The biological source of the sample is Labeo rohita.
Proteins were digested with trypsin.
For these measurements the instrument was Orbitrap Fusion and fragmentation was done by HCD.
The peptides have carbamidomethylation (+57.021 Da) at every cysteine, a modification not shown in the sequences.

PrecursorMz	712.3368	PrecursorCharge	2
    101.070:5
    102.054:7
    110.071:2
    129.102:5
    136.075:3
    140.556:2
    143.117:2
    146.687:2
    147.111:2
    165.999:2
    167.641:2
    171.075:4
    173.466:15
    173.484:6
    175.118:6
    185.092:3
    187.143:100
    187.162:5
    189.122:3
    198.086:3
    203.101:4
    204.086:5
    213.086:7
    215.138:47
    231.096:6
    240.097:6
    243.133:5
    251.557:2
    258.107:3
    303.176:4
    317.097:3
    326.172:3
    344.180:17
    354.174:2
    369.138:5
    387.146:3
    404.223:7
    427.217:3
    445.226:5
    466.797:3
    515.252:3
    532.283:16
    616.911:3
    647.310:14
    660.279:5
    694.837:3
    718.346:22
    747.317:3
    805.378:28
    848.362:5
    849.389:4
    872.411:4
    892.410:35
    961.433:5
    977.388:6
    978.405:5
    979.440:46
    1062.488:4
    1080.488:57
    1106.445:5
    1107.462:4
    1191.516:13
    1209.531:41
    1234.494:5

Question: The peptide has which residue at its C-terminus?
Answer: It is arginine (R).

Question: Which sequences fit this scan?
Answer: TLETSSSADQTQR (99%)

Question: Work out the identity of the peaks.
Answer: 175.118 y1 +R, 303.176 y2 +Q, 404.223 y3 +T, 532.283 y4 +Q, 647.310 y5 +D, 718.346 y6 +A, 805.378 y7 +S, 892.410 y8 +S, 979.440 y9 +S, 1080.488 y10 +T, 1209.531 y11 +E, 215.138 b2 +TL, 344.180 b3 +E, 445.226 b4 +T, 515.252 y4-NH3, 961.433 y9-H2O, 1062.488 y10-H2O, 1191.516 y11-H2O, 326.172 b3-H2O, 427.217 b4-H2O, 187.143 a2, 203.101 internal ET-CO, 213.086 internal ET-H2O, 231.096 internal ET, 243.133 internal LE, 101.070 immonium Q, 102.054 immonium E